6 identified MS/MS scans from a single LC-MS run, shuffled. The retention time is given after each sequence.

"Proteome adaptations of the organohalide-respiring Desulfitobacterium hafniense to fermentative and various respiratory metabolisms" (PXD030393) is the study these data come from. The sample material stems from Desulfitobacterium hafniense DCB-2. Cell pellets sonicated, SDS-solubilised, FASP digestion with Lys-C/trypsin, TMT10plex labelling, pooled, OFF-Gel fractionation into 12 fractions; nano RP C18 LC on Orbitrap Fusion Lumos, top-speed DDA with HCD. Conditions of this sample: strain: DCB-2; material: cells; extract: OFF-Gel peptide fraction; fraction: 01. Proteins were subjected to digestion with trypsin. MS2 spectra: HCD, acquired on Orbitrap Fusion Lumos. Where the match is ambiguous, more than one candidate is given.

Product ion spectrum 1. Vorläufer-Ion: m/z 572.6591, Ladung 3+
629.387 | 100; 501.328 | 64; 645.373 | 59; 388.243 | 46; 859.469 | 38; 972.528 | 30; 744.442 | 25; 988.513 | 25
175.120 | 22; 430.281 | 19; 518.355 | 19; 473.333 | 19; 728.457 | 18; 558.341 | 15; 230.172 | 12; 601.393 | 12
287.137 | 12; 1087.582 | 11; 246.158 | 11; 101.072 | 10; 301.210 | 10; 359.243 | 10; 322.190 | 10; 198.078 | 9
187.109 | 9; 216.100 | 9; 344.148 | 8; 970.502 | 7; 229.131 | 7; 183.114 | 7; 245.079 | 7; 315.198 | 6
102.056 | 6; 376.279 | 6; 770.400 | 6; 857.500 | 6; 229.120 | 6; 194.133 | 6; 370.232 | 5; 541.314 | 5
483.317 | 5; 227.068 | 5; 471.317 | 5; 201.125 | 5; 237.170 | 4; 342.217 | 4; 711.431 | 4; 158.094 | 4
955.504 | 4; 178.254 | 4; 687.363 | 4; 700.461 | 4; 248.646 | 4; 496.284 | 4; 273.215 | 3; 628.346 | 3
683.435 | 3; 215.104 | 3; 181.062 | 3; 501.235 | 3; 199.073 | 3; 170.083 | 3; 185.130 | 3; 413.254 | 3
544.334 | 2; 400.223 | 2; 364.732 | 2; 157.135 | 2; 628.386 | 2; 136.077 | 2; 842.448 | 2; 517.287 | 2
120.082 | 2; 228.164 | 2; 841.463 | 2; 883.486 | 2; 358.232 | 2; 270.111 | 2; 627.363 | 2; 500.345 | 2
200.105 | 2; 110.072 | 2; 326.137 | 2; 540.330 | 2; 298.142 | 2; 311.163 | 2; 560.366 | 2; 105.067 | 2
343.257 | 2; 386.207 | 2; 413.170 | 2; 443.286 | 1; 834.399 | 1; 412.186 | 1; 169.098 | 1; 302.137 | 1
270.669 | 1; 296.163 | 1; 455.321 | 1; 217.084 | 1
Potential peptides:
1) [TMT6plex]-ASIQVEDVSQALAR (prob. 0.99)
Interpreted peaks:
101.072: immonium Q
102.056: immonium E
157.135: int(AL-CO)
158.094: y1-NH3
169.098: int(VS-H2O)
175.120: y1
183.114: int(SI-H2O)
185.130: int(AL)
187.109: int(VS)
200.105: int(QA)
201.125: int(SI)
215.104: int(DV)
216.100: int(SQ)
217.084: int(ED-CO)
227.068: int(ED-H2O)
229.120: int(VE)
229.131: y2-NH3
230.172: cleaved tag
245.079: int(ED)
246.158: y2
273.215: a1
287.137: int(SQA)
301.210: b1
302.137: int(DVS)
326.137: int(VED-H2O)
342.217: y3-NH3
344.148: int(VED)
359.243: y3
370.232: b2-H2O
386.207: int(VSQA)
388.243: b2
400.223: int(SQAL)
413.254: y4-NH3
430.281: y4
473.333: a3
483.317: b3-H2O
501.328: b3
541.314: y5-NH3
558.341: y5
601.393: a4
627.363: y6-H2O
628.346: y6-NH3
629.387: b4
645.373: y6
700.461: a5
711.431: b5-NH3
728.457: b5
744.442: y7
841.463: y8-H2O
842.448: y8-NH3
857.500: b6
859.469: y8
955.504: b7-NH3
970.502: y9-H2O
972.528: b7
988.513: y9
1087.582: y10
Elution time: 89.1 minutes

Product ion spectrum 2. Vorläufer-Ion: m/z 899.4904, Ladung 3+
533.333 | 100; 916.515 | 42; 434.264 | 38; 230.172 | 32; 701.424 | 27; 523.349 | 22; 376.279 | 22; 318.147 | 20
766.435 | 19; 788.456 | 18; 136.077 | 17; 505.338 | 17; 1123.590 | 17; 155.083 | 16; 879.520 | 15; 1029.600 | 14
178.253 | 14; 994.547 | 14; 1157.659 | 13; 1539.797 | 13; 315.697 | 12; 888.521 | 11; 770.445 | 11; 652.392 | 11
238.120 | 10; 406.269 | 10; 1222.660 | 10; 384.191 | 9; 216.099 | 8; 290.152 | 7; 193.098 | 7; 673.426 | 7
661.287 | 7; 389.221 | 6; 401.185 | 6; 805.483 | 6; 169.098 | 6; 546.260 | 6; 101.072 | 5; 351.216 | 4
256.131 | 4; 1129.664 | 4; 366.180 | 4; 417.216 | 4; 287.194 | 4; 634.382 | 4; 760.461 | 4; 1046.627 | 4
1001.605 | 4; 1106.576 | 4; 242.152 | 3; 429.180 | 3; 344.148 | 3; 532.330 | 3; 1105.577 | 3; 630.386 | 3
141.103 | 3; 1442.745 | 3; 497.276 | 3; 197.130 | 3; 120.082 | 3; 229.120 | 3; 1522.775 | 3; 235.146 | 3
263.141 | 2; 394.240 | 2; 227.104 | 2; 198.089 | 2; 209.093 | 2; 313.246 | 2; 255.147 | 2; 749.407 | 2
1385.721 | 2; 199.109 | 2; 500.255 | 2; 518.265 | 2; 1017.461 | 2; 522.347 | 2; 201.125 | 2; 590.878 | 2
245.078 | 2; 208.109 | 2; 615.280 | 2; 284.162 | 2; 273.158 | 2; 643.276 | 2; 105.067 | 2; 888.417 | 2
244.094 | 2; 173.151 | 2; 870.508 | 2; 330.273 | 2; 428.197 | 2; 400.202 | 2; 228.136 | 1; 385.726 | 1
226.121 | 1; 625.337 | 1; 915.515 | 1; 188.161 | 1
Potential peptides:
1) [TMT6plex]-GFVPASQIQPGYVEDLNQ[Deamidated]FK[TMT6plex] (prob. 0.99)
Interpreted peaks:
101.072: immonium Q
120.082: immonium F
136.077: immonium Y
141.103: int(PA-CO)
155.083: int(PG)
169.098: int(PA)
197.130: int(VP)
198.089: int(SQ-H2O)
201.125: int(VE-CO)
216.099: int(SQ)
226.121: int(QP)
228.136: int(LN)
229.120: int(VE)
230.172: cleaved tag
235.146: int(YV-CO)
238.120: int(PAS-H2O)
242.152: int(QI)
244.094: int(NQ[Deamidated])
245.078: int(ED)
256.131: int(PAS)
263.141: int(YV)
287.194: b1
318.147: int(PGY)
344.148: int(VED)
376.279: y1
384.191: int(PASQ)
406.269: a2
417.216: int(PGYV)
434.264: b2
497.276: int(PASQI)
505.338: a3
523.349: y2
533.333: b3
546.260: int(PGYVE)
625.337: int(PASQIQ)
630.386: b4
634.382: y3-H2O
652.392: y3
661.287: int(PGYVED)
673.426: a5
701.424: b5
749.407: y4-NH3
760.461: a6
766.435: y4
770.445: b6-H2O
788.456: b6
879.520: y5
888.521: a7
916.515: b7
994.547: y6
1001.605: a8
1029.600: b8
1105.577: y7-H2O
1106.576: y7-H2O M+1
1123.590: y7
1129.664: a9
1157.659: b9
1222.660: y8
1385.721: y9
1442.745: y10
1522.775: y11-NH3
1539.797: y11
Elution time: 109.5 minutes

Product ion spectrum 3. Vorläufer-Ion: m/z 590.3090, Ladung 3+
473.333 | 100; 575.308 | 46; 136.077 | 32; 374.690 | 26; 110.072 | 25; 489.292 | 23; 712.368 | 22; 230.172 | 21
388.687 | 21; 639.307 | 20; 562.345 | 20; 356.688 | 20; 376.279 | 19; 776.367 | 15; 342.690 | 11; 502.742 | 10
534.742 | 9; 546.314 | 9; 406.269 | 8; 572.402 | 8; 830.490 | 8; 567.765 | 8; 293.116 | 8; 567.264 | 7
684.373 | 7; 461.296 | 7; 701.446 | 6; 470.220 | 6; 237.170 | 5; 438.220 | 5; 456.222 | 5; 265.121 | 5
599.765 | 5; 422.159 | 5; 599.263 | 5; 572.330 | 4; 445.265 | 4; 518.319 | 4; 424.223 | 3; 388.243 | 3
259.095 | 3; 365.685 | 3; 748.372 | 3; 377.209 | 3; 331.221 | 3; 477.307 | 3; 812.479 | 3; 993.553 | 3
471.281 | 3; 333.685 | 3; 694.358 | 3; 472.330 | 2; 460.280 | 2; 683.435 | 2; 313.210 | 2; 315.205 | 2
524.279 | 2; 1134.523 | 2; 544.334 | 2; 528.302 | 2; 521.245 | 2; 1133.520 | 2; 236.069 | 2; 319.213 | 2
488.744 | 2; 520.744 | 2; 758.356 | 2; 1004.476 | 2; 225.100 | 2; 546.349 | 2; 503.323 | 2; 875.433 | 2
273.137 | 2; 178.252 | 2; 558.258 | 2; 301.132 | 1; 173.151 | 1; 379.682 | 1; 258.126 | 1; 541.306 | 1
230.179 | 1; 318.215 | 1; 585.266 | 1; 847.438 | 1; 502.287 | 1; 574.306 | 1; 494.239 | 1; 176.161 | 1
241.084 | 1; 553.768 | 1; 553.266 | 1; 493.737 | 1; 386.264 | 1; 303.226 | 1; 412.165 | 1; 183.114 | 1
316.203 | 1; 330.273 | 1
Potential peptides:
1) [TMT6plex]-M[Oxidation]FDHYEEVPK[TMT6plex] (prob. 0.99)
Interpreted peaks:
110.072: immonium H
136.077: immonium Y
230.172: cleaved tag
237.170: y2^2
241.084: int(EE-H2O)
259.095: int(EE)
265.121: int(YE-CO)
273.137: int(HY-CO)
293.116: int(YE)
301.132: int(HY)
376.279: y1
377.209: b1
379.682: b4-H2O^2
388.687: b4^2
422.159: int(YEE)
460.280: b2-CH4SO
470.220: b5^2
473.333: y2
524.279: b2
534.742: b6^2
572.402: y3
575.308: b3-CH4SO
599.263: b7^2
599.765: b7^2 M+1
639.307: b3
683.435: y4-H2O
701.446: y4
712.368: b4-CH4SO
748.372: a4
758.356: b4-H2O
776.367: b4
812.479: y5-H2O
830.490: y5
875.433: b5-CH4SO
993.553: y6
1004.476: b6-CH4SO
1133.520: b7-CH4SO
1134.523: b7-CH4SO M+1
Elution time: 70.6 minutes

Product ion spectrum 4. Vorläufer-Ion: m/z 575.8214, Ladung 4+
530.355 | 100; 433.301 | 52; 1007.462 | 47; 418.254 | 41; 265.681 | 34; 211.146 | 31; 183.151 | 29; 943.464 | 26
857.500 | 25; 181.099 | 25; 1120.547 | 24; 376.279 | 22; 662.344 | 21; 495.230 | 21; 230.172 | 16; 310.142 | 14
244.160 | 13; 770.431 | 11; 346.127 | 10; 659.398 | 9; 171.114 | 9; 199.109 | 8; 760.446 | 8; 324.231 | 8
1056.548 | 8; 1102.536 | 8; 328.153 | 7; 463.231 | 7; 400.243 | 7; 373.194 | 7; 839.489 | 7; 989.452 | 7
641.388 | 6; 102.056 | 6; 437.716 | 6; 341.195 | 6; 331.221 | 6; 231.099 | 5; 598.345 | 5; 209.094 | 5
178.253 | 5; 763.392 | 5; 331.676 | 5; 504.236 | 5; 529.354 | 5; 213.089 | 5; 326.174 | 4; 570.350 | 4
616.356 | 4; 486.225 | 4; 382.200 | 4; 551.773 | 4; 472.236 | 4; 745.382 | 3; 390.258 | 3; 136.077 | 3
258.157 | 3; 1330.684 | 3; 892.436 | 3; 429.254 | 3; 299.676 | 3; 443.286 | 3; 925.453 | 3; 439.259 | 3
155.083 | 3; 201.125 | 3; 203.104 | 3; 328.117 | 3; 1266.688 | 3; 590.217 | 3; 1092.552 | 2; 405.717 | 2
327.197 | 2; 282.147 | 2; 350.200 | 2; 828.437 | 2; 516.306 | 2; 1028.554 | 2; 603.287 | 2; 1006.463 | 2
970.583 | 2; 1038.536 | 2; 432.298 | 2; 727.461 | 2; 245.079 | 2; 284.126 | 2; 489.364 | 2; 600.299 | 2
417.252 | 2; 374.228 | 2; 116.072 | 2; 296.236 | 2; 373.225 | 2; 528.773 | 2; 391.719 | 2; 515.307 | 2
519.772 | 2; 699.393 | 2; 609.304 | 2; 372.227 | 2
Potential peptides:
1) [TMT6plex]-TSPM[Oxidation]TEDLPLLPTEPGK[TMT6plex] (prob. 0.98)
Interpreted peaks:
102.056: immonium E
155.083: int(PG)
171.114: int(PT-CO)
181.099: int(PT-H2O)
183.151: int(LP-CO)
199.109: int(PT)
203.104: int(TE-CO)
211.146: int(LP)
213.089: int(TE-H2O)
230.172: cleaved tag
231.099: int(TE)
245.079: int(ED)
265.681: y3^2
284.126: int(EPG)
310.142: int(PTE-H2O)
324.231: int(LPL)
326.174: int(DLP)
328.117: int(TED-H2O)
328.153: int(PTE)
331.221: b1
346.127: int(TED)
376.279: y1
390.258: a2
400.243: b2-H2O
418.254: b2
429.254: y6^2
433.301: y2
439.259: int(DLPL)
515.307: b3
530.355: y3
590.217: int(PM[Oxidation]TED)
598.345: b4-CH4SO
641.388: y4-H2O
659.398: y4
662.344: b4
699.393: b5-CH4SO
745.382: b5-H2O
760.446: y5
763.392: b5
828.437: b6-CH4SO
839.489: y6-H2O
857.500: y6
892.436: b6
943.464: b7-CH4SO
970.583: y7
989.452: b7-H2O
1007.462: b7
1056.548: b8-CH4SO
1092.552: a8
1102.536: b8-H2O
1120.547: b8
1266.688: b10-CH4SO
1330.684: b10
Elution time: 97.3 minutes

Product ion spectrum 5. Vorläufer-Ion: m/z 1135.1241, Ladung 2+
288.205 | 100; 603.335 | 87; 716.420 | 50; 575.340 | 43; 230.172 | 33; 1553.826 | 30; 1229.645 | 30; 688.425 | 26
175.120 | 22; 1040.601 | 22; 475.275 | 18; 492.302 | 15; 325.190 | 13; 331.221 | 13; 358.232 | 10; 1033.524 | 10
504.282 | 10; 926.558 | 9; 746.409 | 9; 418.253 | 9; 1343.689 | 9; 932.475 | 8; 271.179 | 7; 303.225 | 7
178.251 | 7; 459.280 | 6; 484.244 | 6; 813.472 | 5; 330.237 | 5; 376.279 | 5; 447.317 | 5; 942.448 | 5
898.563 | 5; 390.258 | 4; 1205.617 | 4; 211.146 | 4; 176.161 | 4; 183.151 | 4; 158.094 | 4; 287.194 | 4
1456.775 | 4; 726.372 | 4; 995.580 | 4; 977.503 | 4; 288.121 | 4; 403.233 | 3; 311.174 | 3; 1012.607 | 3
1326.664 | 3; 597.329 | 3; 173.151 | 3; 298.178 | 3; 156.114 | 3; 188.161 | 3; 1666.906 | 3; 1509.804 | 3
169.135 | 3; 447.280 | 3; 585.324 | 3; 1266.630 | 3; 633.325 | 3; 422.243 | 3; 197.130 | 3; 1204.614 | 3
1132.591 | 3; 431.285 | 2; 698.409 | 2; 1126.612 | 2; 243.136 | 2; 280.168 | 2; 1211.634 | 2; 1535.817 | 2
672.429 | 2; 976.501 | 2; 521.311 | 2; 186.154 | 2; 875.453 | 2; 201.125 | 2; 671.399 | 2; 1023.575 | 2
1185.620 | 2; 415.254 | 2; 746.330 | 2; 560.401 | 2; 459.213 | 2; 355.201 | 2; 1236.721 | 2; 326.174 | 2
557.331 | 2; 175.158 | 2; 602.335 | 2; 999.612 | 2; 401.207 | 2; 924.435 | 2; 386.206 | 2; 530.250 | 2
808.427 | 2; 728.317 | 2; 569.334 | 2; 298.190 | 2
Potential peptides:
1) [TMT6plex]-TSGQLPLNPVTGELETDIR (prob. 0.99)
Interpreted peaks:
158.094: y1-NH3
169.135: int(PV-CO)
175.120: y1
183.151: int(LP-CO)
197.130: int(PV)
201.125: int(VT)
211.146: int(LP)
230.172: cleaved tag
243.136: int(EL)
271.179: y2-NH3
280.168: int(PVT-H2O)
288.121: int(TGE)
288.205: y2
298.178: int(PVT)
303.225: a1
311.174: int(NPV)
325.190: int(PLN)
331.221: b1
355.201: int(PVTG)
386.206: y3-NH3
390.258: a2
401.207: int(TGEL)
403.233: y3
418.253: b2
422.243: int(PLNP)
447.280: a3
459.213: int(LETD)
475.275: b3
484.244: int(PVTGE)
504.282: y4
521.311: int(PLNPV)
575.340: a4
585.324: b4-H2O
597.329: int(PVTGEL)
603.335: b4
633.325: y5
688.425: a5
698.409: b5-H2O
716.420: b5
746.409: y6
813.472: b6
875.453: y7
898.563: a7
926.558: b7
932.475: y8
1012.607: a8
1023.575: b8-NH3
1033.524: y9
1040.601: b8
1126.612: precursor-NH3^2
1132.591: y10
1211.634: y11-H2O
1229.645: y11
1236.721: b10
1326.664: y12-NH3
1343.689: y12
1456.775: y13
1535.817: y14-H2O
1553.826: y14
1666.906: y15
Elution time: 101.1 minutes

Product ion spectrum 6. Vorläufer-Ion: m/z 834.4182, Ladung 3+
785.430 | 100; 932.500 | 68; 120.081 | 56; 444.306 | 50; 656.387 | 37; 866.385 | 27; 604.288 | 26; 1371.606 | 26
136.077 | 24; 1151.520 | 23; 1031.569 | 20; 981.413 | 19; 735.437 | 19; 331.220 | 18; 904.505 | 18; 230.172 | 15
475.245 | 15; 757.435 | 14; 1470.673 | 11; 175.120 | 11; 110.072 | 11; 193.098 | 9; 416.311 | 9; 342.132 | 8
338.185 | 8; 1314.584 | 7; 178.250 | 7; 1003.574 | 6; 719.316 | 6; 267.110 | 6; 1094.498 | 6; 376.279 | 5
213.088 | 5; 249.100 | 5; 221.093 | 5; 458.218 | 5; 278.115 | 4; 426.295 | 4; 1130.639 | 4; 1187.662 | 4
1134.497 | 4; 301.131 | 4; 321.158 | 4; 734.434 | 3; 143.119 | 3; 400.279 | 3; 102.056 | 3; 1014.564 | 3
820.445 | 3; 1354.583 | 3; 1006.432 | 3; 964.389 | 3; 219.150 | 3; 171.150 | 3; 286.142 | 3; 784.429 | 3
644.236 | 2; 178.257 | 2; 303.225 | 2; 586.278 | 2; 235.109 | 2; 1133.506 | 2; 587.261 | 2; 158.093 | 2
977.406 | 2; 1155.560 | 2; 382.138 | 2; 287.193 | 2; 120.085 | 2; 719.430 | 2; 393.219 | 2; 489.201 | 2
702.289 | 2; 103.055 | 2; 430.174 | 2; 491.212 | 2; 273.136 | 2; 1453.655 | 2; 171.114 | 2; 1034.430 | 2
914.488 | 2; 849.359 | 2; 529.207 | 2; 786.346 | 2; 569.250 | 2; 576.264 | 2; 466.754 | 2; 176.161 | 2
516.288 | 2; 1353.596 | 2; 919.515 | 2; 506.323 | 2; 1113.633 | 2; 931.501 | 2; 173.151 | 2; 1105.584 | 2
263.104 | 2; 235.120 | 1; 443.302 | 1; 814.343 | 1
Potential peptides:
1) [TMT6plex]-TIPDEFVVGYGLDFDEHYR (prob. 0.99)
Interpreted peaks:
102.056: immonium E
110.072: immonium H
120.081: immonium F
136.077: immonium Y
143.119: int(GL-CO)
158.093: y1-NH3
171.114: int(GL)
175.120: y1
193.098: int(GY-CO)
213.088: int(PD)
221.093: int(GY)
230.172: cleaved tag
235.109: int(DF-CO)
249.100: int(EH-H2O)
263.104: int(DF)
267.110: int(EH)
273.136: int(HY-CO)
278.115: int(GYG)
286.142: int(GLD)
301.131: int(HY)
303.225: a1
321.158: y2-NH3
331.220: b1
338.185: y2
342.132: int(PDE)
382.138: int(DEH)
416.311: a2
426.295: b2-H2O
430.174: int(EHY)
444.306: b2
458.218: y3-NH3
475.245: y3
489.201: int(PDEF)
491.212: y7^2
529.207: int(FDEH)
576.264: y9^2
586.278: y4-H2O
587.261: y4-NH3
604.288: y4
656.387: b4
702.289: y5-NH3
719.316: y5
757.435: a5
785.430: b5
849.359: y6-NH3
866.385: y6
904.505: a6
914.488: b6-H2O
932.500: b6
964.389: y7-NH3
981.413: y7
1003.574: a7
1031.569: b7
1094.498: y8
1130.639: b8
1133.506: y9-H2O
1134.497: y9-NH3
1151.520: y9
1187.662: b9
1314.584: y10
1353.596: y11-H2O
1354.583: y11-NH3
1371.606: y11
1453.655: y12-NH3
1470.673: y12
Elution time: 109.5 minutes